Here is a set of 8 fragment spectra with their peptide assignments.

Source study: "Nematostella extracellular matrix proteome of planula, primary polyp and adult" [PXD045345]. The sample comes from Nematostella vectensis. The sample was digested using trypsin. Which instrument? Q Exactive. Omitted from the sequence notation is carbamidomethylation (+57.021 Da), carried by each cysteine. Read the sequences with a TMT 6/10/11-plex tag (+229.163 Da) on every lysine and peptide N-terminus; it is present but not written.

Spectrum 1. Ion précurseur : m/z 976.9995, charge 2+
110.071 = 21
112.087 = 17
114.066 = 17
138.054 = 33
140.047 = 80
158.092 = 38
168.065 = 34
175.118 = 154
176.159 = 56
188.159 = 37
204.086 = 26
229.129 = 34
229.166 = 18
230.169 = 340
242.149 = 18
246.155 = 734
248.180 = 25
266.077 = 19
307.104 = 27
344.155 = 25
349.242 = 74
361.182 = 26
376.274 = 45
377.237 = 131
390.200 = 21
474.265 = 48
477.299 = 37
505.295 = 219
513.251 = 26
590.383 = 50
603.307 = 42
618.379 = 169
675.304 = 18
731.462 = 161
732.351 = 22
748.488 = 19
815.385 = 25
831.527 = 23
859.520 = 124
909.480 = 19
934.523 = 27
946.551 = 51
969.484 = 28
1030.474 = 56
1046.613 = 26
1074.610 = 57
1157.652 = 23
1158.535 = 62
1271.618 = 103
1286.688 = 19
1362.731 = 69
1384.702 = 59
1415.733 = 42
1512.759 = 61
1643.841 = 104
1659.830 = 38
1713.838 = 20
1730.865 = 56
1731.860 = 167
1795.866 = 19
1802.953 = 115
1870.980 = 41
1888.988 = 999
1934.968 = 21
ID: FQLLQSQM[Oxidation]EEIDAR
Match confidence: confident
Mass error: -1.6 ppm
Protein match: Dystrophin (NEMVEDRAFT_v1g105253, A7S5C8)
Species: Nematostella vectensis
Neutral mass: 1951.984 Da
Peak assignments: y2 (246.155); whole tag (230.169); b2 (505.295); b3 (618.379); b4 (731.462); y1 (175.118); b1 (377.237); b5 (859.520); b12-CH4SO (1643.841); y11-CH4SO (1271.618); a1 (349.242); y10-CH4SO (1158.535); y13-CH4SO (1512.759); y12-CH4SO (1384.702); b7 (1074.610); y9-CH4SO (1030.474); b6 (946.551); a3 (590.383); y4 (474.265); b10-CH4SO (1415.733); y5 (603.307); y1-NH3 (158.092); a2 (477.299); y2-NH3 (229.129); y3 (361.182); a7 (1046.613); y3-NH3 (344.155); y7-CH4SO (815.385); b8-CH4SO (1157.652); a5 (831.527); y6 (732.351); b9-CH4SO (1286.688); QL internal (242.149); immonium R-NH3 (112.087)

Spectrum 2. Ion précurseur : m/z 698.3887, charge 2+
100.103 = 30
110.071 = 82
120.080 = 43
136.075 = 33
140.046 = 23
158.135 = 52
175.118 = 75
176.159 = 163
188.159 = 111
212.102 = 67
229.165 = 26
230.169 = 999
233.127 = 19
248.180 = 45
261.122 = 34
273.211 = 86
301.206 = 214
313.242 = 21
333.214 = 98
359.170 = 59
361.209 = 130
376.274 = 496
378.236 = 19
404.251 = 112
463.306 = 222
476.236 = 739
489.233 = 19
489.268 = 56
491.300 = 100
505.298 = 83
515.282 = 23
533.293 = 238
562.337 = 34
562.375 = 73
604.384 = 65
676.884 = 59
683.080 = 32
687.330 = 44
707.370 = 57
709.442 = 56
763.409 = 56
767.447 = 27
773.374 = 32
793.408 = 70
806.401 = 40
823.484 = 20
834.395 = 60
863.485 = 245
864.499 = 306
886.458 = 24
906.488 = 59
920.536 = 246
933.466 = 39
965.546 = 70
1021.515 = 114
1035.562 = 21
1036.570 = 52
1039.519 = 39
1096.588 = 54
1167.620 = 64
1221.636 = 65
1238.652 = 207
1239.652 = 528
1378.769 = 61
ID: MDPNFVSK
Match confidence: confident
Mass error: -0.4 ppm
Protein match: 14-3-3 domain-containing protein (NEMVEDRAFT_v1g165473, A7S252)
Species: Nematostella vectensis
Neutral mass: 1394.763 Da
Peak assignments: whole tag (230.169); b2 (476.236); y1 (376.274); y6 (920.536); y2 (463.306); b1 (361.209); a1 (333.214); y3 (562.375); b5 (834.395); PNF internal (359.170); y4 (709.442); b4 (687.330); immonium F (120.080); a5 (806.401); b6 (933.466); y7 (1035.562); y5 (823.484)

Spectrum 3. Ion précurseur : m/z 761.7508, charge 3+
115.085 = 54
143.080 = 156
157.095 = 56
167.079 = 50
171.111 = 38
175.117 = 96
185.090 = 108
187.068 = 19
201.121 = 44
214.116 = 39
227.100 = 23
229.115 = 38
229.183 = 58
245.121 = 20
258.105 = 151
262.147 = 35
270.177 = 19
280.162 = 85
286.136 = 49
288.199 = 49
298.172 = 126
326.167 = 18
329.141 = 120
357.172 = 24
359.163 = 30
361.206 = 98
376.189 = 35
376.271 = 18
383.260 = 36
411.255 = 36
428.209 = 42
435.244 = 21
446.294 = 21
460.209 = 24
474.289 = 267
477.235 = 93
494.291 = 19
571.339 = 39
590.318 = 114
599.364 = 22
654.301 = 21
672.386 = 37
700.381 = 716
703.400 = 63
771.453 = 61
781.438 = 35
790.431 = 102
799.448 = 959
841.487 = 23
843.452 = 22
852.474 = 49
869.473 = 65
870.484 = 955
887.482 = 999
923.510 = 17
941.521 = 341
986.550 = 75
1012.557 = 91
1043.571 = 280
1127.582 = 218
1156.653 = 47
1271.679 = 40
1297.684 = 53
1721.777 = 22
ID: MLPEVAAADLGVPSIITNSR
Match confidence: confident
Mass error: -8.8 ppm
Protein match: Tudor domain-containing protein (NEMVEDRAFT_v1g247841, A7SWQ8)
Species: Nematostella vectensis
Neutral mass: 2282.231 Da
Peak assignments: y8 (887.482); b5 (799.448); b6 (870.484); b4 (700.381); b7 (941.521); y10 (1043.571); b2 (474.289); b9 (1127.582); AA internal (143.080); AAD internal (258.105); PSI internal (298.172); AAAD internal (329.141); y5 (590.318); PS internal (185.090); y7 (790.431); b1 (361.206); y1 (175.117); y4 (477.235); b8 (1012.557); PSI-H2O internal (280.162); y9 (986.550); y8-H2O (869.473); y6 (703.400); a5 (771.453); GV internal (157.095); AA-CO internal (115.085); b11 (1297.684); PS-H2O internal (167.079); DLG internal (286.136); b6-H2O (852.474); y11 (1156.653); SI internal (201.121); y12 (1271.679); b3 (571.339); AAA internal (214.116); EV internal (229.115); VA internal (171.111); a4 (672.386); PSII internal (411.255); b5-H2O (781.438); y3 (376.189); y2 (262.147); y3-NH3 (359.163); y4-NH3 (460.209); ADLG internal (357.172); PE internal (227.100); y8-H2O²⁺ (435.244); a2 (446.294); y2-NH3 (245.121); AD internal (187.068); LGV internal (270.177); PEV internal (326.167); b7-H2O (923.510)

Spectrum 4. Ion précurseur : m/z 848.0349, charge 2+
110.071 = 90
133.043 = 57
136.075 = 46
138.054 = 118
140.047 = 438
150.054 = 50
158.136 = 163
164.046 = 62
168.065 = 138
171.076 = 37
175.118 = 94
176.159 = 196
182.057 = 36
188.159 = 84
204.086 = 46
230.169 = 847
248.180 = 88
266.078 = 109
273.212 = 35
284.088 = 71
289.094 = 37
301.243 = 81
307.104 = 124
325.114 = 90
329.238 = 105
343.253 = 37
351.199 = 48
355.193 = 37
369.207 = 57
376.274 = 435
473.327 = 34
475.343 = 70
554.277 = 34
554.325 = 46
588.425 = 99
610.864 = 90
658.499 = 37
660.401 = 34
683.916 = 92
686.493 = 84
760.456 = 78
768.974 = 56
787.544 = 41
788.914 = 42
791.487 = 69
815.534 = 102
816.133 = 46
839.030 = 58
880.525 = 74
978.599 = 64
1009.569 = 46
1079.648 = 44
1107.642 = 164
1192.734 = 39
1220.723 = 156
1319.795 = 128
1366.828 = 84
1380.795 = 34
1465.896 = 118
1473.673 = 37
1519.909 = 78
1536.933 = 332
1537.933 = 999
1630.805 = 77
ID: VKEYELVK
Match confidence: confident
Mass error: -2.0 ppm
Protein match: Large ribosomal subunit protein uL5 (NEMVEDRAFT_v1g193684, A7SUJ1)
Species: Nematostella vectensis
Neutral mass: 1694.055 Da
Peak assignments: whole tag (230.169); y1 (376.274); b5 (1107.642); b6 (1220.723); b7 (1319.795); b1 (329.238); b3 (815.534); y3 (588.425); y7²⁺ (683.916); b6²⁺ (610.864); y7 (1366.828); b2 (686.493); a1 (301.243); y5 (880.525); y2 (475.343); b4 (978.599); p-H2O²⁺ (839.030); y6 (1009.569); immonium Y (136.075); b5²⁺ (554.325); a5 (1079.648); a3 (787.544); a6 (1192.734); a2 (658.499); b7²⁺ (660.401)

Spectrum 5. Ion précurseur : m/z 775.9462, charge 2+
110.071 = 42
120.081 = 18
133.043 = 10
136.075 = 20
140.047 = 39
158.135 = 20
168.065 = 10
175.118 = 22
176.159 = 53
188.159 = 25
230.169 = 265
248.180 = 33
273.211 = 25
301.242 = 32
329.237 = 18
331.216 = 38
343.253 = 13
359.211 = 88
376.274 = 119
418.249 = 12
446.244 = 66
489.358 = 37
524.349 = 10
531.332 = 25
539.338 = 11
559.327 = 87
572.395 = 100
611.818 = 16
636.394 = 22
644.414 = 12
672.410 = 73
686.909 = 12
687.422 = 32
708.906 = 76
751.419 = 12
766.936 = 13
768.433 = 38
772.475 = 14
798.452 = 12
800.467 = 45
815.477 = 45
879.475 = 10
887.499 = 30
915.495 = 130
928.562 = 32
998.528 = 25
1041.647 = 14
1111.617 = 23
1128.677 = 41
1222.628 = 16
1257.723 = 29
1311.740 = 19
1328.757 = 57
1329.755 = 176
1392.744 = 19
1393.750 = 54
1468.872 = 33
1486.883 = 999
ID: ESLLQDM[Oxidation]LK
Match confidence: confident
Mass error: -0.8 ppm
Protein match: Eukaryotic translation initiation factor 3 subunit A (v1g190699, A7SK48)
Species: Nematostella vectensis
Neutral mass: 1549.878 Da
Peak assignments: whole tag (230.169); b6 (915.495); y1 (376.274); y3-CH4SO (572.395); b1 (359.211); b3 (559.327); b4 (672.410); b2 (446.244); y5-CH4SO (815.477); b5 (800.467); y8-CH4SO (1128.677); a1 (331.216); y2 (489.358); y6-CH4SO (928.562); y4-CH4SO (687.422); a6 (887.499); b7-CH4SO (998.528); a3 (531.332); b8-CH4SO (1111.617); y3 (636.394); y7-CH4SO (1041.647); a5 (772.475); p-H2O²⁺ (766.936); a4 (644.414); y4 (751.419); a2 (418.249); y5 (879.475)

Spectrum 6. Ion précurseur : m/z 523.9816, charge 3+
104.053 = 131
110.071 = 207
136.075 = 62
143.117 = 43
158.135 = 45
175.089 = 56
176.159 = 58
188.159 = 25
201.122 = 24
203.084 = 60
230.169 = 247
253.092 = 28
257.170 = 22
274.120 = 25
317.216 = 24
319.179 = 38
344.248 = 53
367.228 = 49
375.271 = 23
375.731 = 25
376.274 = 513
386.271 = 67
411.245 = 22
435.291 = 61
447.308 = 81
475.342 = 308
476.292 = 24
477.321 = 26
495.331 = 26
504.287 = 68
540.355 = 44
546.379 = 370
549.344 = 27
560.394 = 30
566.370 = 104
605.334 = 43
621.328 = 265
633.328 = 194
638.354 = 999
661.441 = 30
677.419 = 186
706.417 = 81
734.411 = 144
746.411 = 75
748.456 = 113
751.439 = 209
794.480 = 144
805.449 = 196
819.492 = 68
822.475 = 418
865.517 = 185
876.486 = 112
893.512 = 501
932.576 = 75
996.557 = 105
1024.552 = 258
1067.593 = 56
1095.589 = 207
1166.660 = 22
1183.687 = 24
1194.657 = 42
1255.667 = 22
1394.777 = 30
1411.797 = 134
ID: RHDLAAMAVK
Match confidence: confident
Mass error: +0.2 ppm
Protein match: Uncharacterized protein (NEMVEDRAFT_v1g207973, A7S7G4)
Species: Nematostella vectensis
Neutral mass: 1568.923 Da
Peak assignments: b3 (638.354); y1 (376.274); b6 (893.512); b5 (822.475); y3 (546.379); y2 (475.342); b3-NH3 (621.328); b7 (1024.552); whole tag (230.169); b4 (751.439); b8 (1095.589); immonium H (110.071); b5-NH3 (805.449); y4 (677.419); a6 (865.517); b4-NH3 (734.411); a5 (794.480); immonium M (104.053); y5 (748.456); b6-NH3 (876.486); a7 (996.557); y7 (932.576); y6 (819.492); b1 (386.271); AM internal (203.084); a8 (1067.593); AM-CO internal (175.089); b9 (1194.657); HD internal (253.092); a2 (495.331); AAM internal (274.120); y9-H2O (1166.660)

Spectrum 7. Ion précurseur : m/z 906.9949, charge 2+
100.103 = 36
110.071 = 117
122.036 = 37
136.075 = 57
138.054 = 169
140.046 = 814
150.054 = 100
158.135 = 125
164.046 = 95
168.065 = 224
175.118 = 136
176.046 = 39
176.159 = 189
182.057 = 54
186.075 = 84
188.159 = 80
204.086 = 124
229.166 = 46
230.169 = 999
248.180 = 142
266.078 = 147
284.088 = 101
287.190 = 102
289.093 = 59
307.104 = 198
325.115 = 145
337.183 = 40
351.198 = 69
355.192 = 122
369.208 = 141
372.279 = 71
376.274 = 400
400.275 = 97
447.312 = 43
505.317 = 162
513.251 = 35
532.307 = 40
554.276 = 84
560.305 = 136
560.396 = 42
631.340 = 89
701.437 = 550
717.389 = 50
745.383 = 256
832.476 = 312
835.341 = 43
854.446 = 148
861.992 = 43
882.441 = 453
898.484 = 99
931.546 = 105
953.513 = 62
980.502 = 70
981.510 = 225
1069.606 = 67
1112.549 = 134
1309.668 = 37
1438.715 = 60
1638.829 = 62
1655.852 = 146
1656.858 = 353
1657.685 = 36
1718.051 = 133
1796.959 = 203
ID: GLCANHVMPVEK
Match confidence: confident
Mass error: -2.2 ppm
Neutral mass: 1811.975 Da
Peak assignments: whole tag (230.169); y4 (701.437); b6 (882.441); y1 (376.274); y5 (832.476); b5 (745.383); b7 (981.510); y2 (505.317); a6 (854.446); b3 (560.305); b8 (1112.549); immonium H (110.071); y6 (931.546); b1 (287.190); p-NH3²⁺ (898.484); b2 (400.275); b4 (631.340); a2 (372.279); a7 (953.513); a5 (717.389); a3 (532.307)

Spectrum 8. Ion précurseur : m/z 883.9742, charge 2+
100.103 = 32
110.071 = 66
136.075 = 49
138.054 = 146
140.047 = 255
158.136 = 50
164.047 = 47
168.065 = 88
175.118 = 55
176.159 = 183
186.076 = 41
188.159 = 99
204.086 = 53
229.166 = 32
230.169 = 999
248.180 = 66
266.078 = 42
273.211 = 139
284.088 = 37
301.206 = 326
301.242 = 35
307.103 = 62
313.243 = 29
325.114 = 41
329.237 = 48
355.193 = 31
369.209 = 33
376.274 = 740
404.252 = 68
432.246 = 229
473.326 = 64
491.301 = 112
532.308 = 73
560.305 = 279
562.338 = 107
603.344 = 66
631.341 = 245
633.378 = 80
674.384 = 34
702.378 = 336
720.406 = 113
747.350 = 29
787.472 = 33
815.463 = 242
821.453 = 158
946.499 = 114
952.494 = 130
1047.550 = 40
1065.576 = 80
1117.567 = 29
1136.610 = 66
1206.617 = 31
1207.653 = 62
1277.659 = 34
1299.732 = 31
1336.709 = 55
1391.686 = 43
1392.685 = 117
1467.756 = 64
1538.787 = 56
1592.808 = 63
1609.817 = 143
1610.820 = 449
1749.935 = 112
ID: AMQAALMTSAADK
Match confidence: confident
Mass error: -7.6 ppm
Protein match: Alanine--tRNA ligase (NEMVEDRAFT_v1g189992, A7SHU9)
Species: Nematostella vectensis
Neutral mass: 1765.934 Da
Peak assignments: whole tag (230.169); y1 (376.274); b5 (702.378); b1 (301.206); b3 (560.305); b4 (631.341); b6 (815.463); b2 (432.246); y6 (821.453); a1 (273.211); y7 (952.494); b7 (946.499); y5 (720.406); y2 (491.301); y3 (562.338); y8 (1065.576); y4 (633.378); a3 (532.308); a2 (404.252); a4 (603.344); y9 (1136.610); y10 (1207.653); b12 (1391.686); b8 (1047.550); a5 (674.384); a6 (787.472)